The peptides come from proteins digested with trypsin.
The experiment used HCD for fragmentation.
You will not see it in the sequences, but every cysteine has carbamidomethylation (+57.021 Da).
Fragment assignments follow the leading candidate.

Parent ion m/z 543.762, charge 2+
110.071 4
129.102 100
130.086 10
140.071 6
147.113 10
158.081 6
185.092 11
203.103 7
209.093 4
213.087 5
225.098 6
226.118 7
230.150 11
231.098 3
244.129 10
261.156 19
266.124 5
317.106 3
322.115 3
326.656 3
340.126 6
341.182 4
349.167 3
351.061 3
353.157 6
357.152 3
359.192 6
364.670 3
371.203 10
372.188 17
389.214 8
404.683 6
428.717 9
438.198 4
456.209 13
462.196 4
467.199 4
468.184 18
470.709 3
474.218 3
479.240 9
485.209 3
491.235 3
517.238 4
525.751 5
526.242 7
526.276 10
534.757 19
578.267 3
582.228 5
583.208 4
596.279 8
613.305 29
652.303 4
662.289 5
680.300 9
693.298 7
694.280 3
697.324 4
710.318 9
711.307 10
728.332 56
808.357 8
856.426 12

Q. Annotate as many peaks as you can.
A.
147.113: y1
261.156: y2
389.214: y3
526.276: y4
613.305: y5
728.332: y6
364.670: y6(2+)
856.426: y7
428.717: y7(2+)
479.240: y8(2+)
231.098: b2
359.192: b3
474.218: b4
470.709: b8(2+)
129.102: y1-H2O
130.086: y1-NH3
244.129: y2-NH3
371.203: y3-H2O
372.188: y3-NH3
596.279: y5-NH3
710.318: y6-H2O
711.307: y6-NH3
213.087: b2-H2O
341.182: b3-H2O
456.209: b4-H2O
680.300: b6-H2O
808.357: b7-H2O
404.683: b7-H2O(2+)
462.196: b8-NH3(2+)
203.103: a2
534.757: p-H2O(2+)
225.098: int(SH)
230.150: int(TK)
266.124: int(HQ)
322.115: int(N(+0.98)SH-H2O)
340.126: int(N(+0.98)SH)
353.157: int(SHQ)
467.199: int(SHQN)
468.184: int(N(+0.98)SHQ)
110.071: Imm-H

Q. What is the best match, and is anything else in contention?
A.
#1 ETKN(+0.98)SHQNK 99%

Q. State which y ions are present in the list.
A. y1, y2, y3, y4, y5, y6, y7 and y8.

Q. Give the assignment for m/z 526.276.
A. For m/z 526.276, the assignment is y4: the last 4 residues (HQNK), charge 1+.

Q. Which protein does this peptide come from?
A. Semenogelin-2 (SEMG2, Q02383), residues 209 to 217 (shared; other genes: 1).